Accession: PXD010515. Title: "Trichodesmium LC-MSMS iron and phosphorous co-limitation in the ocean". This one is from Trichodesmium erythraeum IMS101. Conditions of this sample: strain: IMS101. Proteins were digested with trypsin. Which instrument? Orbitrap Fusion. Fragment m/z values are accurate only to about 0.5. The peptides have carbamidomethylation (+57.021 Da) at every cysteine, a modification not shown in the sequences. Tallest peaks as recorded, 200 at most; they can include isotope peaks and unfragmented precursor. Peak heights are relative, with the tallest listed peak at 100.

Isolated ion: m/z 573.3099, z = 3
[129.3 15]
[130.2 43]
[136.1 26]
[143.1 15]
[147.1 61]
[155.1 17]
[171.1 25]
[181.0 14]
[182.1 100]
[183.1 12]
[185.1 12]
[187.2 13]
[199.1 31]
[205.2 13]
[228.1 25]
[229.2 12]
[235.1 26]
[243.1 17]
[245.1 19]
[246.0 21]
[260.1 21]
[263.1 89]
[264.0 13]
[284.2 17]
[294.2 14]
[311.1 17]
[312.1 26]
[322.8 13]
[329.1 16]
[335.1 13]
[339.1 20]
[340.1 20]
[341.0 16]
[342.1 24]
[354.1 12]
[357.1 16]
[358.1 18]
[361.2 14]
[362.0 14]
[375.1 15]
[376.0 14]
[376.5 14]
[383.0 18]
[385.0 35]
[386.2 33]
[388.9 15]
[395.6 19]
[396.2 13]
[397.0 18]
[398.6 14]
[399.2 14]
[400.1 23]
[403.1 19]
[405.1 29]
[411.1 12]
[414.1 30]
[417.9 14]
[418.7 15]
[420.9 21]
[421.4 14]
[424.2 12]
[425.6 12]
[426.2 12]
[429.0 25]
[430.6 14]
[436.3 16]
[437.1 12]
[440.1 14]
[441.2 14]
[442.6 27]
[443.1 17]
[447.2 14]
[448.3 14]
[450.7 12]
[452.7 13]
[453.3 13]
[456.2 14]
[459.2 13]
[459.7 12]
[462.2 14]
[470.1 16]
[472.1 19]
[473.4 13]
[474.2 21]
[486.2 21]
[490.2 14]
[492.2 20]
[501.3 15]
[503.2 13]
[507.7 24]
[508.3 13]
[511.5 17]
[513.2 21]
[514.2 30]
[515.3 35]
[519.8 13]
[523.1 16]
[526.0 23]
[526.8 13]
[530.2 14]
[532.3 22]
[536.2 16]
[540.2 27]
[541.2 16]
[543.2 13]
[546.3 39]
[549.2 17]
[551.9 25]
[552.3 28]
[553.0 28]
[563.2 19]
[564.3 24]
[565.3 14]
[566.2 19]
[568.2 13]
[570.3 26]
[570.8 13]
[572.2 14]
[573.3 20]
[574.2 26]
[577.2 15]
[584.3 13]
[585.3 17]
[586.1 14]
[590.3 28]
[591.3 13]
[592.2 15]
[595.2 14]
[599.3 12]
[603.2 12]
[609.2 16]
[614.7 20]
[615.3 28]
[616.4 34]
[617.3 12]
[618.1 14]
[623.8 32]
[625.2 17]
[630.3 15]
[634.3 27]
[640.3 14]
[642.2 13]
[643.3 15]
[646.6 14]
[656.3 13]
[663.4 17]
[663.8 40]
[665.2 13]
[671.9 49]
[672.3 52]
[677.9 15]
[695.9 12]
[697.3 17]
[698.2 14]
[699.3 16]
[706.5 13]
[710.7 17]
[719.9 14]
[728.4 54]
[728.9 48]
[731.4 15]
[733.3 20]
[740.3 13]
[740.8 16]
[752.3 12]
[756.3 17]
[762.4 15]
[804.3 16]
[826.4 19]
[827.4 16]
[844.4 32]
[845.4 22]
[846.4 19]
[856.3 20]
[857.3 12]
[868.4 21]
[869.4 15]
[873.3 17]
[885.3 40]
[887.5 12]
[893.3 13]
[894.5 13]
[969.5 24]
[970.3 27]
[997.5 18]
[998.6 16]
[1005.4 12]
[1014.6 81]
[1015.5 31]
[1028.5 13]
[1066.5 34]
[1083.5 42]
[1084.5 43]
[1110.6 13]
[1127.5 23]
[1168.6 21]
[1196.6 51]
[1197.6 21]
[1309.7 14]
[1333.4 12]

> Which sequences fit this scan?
{"DM[Oxidation]INTLGIGREEILK": "confident"}

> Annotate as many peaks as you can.
147.1 (y1); 260.1 (y2); 263.1 (b2); 490.2 (b4); 564.3 (y10++); 672.3 (y12++); 728.4 (y13++); 844.4 (y7); 845.4 (y7 M+1); 1014.6 (y9); 1015.5 (y9 M+1); 1127.5 (y10)

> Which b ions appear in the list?
b2 and b4.

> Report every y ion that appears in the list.
y1, y2, y7, y9, y10, y12 and y13.

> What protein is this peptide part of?
Phosphonate ABC transporter, periplasmic phosphonate-binding protein (Tery_4993, Q10V17), residues 291 to 305.